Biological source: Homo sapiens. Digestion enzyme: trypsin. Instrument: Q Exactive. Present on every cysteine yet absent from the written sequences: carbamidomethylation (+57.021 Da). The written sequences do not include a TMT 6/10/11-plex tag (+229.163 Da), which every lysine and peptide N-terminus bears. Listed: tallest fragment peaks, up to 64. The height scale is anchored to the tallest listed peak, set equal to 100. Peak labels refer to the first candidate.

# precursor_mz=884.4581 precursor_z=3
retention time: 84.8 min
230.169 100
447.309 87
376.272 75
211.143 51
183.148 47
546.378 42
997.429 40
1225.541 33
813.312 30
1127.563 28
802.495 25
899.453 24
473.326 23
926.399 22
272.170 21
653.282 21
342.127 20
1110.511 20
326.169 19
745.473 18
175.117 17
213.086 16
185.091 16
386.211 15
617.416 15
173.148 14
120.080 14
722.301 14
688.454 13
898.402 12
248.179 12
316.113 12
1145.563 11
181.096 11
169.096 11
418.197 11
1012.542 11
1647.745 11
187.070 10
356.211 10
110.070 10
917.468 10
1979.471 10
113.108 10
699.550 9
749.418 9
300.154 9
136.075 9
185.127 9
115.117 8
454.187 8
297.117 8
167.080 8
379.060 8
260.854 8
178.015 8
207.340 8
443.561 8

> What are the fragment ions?
  183.148 int. PL-CO
  185.091 int. DP-CO
  185.127 int. LA
  187.070 int. GE
  211.143 int. PL
  213.086 int. DP
  230.169 tag ion
  300.154 int. AID
  316.113 int. GEE
  326.169 int. IDP
  356.211 b2-H3PO4+
  376.272 y1+
  447.309 y2+
  454.187 b2+
  546.378 y3+
  617.416 y4+
  653.282 b4+
  688.454 y5+
  745.473 y6+
  802.495 y7+
  813.312 b5+
  898.402 a6+
  899.453 b7-H3PO4+
  926.399 b6+
  997.429 b7+
  1012.542 b8-H3PO4+
  1110.511 b8+
  1127.563 b9-H3PO4+
  1225.541 b9+

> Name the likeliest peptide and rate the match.
GS(+79.97)QACLAIDPLVGEEGGAAVAK (prob. 99%)

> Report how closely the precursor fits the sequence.
Referenced to the computed m/z of 884.4554, the error is +3.1 ppm.

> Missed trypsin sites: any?
It has none.

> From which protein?
Interleukin-17 receptor A (IL17RA, Q96F46), residues 628 to 649.